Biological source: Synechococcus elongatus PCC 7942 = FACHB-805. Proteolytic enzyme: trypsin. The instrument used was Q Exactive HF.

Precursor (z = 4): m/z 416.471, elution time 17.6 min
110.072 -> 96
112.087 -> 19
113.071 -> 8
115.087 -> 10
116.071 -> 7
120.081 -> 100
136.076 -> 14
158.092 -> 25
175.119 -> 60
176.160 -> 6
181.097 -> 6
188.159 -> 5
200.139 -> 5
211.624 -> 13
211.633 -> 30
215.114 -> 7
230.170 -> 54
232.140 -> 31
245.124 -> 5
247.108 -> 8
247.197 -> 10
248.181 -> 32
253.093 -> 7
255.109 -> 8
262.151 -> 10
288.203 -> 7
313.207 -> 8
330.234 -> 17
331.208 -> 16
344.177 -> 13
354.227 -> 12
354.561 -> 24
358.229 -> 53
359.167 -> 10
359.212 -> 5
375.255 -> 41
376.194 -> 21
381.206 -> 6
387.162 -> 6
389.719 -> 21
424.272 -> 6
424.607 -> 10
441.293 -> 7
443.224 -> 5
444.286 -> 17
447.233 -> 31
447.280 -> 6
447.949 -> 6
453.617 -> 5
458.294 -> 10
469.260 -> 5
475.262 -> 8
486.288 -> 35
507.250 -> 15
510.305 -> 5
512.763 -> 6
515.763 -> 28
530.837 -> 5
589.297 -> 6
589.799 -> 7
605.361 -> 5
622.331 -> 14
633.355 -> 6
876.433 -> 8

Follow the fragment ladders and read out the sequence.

Neutral mass 1661.855 Da (precursor m/z 416.471, 4+).

y ladder, read from the C-terminal end, beginning with water plus a proton (19.018):
y1 175.119: +156.101 = R
y2 262.151: +87.032 = S
y3 376.194: +114.043 = N
y4 475.262: +99.068 = V
y5 622.331: +147.069 = F
How far from the last y ion to MH+? 1040.53 = an open gap

b ions, from the N-terminus, starting at a proton (1.007):
b1 358.229: +357.222 = Q with the terminal +229.16
b2 486.288: +128.059 = Q
b3 633.355: +147.067 = F

Joining the ladders at b 633.355 and y 622.331: 408.18 = an open gap

What the steps support is (+229.16)-QQF[408.18 Da]FVNSR; they leave the rest open.

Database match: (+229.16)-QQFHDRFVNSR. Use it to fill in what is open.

408.18: HDR, 408.187 by calculation
Calculated mass 1661.859 Da; observed 1661.855 Da.

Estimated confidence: 99%
Peak assignments: {"immonium H": 110.072, "immonium R-NH3": 112.087, "immonium F": 120.081, "y1-NH3": 158.092, "y1": 175.119, "whole tag": 230.170, "y2-NH3": 245.124, "int HD": 253.093, "y2": 262.151, "a1": 330.234, "y8³⁺": 344.177, "b1": 358.229, "y3-NH3": 359.167, "y3": 376.194, "y6-NH3²⁺": 381.206, "y6²⁺": 389.719, "b5²⁺": 443.224, "y7²⁺": 447.233, "a2": 458.294, "b2-NH3": 469.260, "y4": 475.262, "b2": 486.288, "y8-NH3²⁺": 507.250, "b6-NH3²⁺": 512.763, "y8²⁺": 515.763, "y9²⁺": 589.297, "y9²⁺ M+1": 589.799, "a3": 605.361, "y5": 622.331, "b3": 633.355, "y7-NH3": 876.433}